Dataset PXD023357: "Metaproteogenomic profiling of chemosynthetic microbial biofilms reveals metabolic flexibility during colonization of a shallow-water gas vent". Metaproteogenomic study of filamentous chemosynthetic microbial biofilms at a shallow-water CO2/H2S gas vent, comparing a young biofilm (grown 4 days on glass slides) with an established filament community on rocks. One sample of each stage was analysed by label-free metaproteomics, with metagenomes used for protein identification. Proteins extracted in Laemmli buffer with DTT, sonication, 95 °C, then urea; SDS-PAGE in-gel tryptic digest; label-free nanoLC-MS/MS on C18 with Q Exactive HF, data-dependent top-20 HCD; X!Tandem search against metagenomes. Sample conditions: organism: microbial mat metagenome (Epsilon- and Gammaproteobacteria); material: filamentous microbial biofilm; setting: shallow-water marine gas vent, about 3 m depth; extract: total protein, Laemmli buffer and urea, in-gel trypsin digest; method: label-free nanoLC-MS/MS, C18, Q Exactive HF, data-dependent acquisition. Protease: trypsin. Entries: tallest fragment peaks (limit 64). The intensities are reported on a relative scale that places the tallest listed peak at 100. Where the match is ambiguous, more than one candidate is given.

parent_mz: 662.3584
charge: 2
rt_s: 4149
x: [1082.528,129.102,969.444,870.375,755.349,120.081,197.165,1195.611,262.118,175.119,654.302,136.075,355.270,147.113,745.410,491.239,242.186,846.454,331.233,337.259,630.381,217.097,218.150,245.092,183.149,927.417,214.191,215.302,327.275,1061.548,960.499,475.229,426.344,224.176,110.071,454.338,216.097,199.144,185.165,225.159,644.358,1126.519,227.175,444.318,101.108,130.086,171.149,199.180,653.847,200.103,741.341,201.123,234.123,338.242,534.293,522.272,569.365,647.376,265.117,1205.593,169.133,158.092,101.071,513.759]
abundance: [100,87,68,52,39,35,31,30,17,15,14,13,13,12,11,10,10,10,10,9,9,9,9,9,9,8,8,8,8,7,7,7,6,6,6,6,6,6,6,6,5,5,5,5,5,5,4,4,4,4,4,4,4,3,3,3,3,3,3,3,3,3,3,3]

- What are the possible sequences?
    KIIVDTYGGMAR: 0.99

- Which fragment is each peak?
  1082.528	y10
969.444	y9
870.375	y8
755.349	y7
1195.611	y11
175.119	y1
654.302	y6
136.075	Imm-Y
355.270	b3
491.239	y5
242.186	b2
337.259	b3-H2O
214.191	a2
327.275	a3
426.344	a4
224.176	b2-H2O
454.338	b4
225.159	b2-NH3
227.175	internal-II
101.108	a1
199.180	internal-II-CO
653.847	prec-NH3^2+
338.242	b3-NH3
569.365	b5
265.117	internal-TY
158.092	y1-NH3

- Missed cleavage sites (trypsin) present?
  1 left uncut: after K1.

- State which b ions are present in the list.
  b2, b3, b4 and b5.

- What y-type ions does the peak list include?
  y1, y5, y6, y7, y8, y9, y10 and y11.

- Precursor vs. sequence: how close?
  The calculated value is m/z 662.3581, and the resulting error is +0.4 ppm.